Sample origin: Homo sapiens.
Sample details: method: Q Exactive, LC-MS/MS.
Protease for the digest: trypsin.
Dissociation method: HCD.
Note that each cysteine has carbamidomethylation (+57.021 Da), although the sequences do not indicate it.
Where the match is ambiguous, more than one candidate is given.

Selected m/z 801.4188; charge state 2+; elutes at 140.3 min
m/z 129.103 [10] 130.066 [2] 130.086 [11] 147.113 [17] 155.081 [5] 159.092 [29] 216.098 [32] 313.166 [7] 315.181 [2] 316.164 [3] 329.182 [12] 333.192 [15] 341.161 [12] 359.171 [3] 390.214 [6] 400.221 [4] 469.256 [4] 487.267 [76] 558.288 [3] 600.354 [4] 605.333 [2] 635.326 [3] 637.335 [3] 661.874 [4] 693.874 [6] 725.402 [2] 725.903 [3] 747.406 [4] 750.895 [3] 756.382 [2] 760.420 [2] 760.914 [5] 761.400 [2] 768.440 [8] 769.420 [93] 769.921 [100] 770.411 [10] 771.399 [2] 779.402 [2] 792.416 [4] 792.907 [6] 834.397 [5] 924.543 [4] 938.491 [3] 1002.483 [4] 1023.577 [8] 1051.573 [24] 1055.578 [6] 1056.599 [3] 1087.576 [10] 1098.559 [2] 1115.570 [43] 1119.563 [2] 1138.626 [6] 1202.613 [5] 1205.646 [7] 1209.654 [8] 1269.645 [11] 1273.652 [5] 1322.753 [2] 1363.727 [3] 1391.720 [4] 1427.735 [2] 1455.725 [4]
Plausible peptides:
1. TNLAM(ox)MRPALPGWK (0.98)
Mods: oxidation on M5 | Formula: C71H116N20O18S2 | Theoretical neutral mass: 1600.8218 Da | Error: +0.8 ppm | Intensity explained: 90% | Neutral mass: 1600.823 Da | Order not shown by the fragments: P8-A9
Interpreted peaks: 769.92 [p-CH4SO^2 isotope], 769.42 [p-CH4SO^2], 487.27 [y4], 1115.57 [b10], 216.10 [b2], 159.09 [imm(W)], 1051.57 [b10-CH4SO], 147.11 [y1], 333.19 [y2], 329.18 [b3], 341.16 [int(PGW)], 1269.65 [b12], 130.09 [y1-NH3], 129.10 [y1-H2O], 1087.58 [a10], 768.44 [y7], 1209.65 [y11-CH4SO], 1205.65 [b12-CH4SO], 1055.58 [y9], 792.91 [p-NH3^2], 693.87 [y12^2], 1138.63 [y10-CH4SO], 390.21 [y3], 1273.65 [y11], 834.40 [b7], 155.08 [int(PG)], 1202.61 [y10], 400.22 [b4], 1391.72 [b13-CH4SO], 792.42 [p-H2O^2], 600.35 [y5], 661.87 [y12-CH4SO^2], 1455.73 [b13], 469.26 [y4-H2O], 924.54 [y8], 1002.48 [b9], 750.90 [y13^2], 637.34 [y11^2], 938.49 [b9-CH4SO], 316.16 [y2-NH3], 635.33 [b12^2], 558.29 [b10^2], 1427.74 [a13], 315.18 [y2-H2O], 605.33 [y11-CH4SO^2]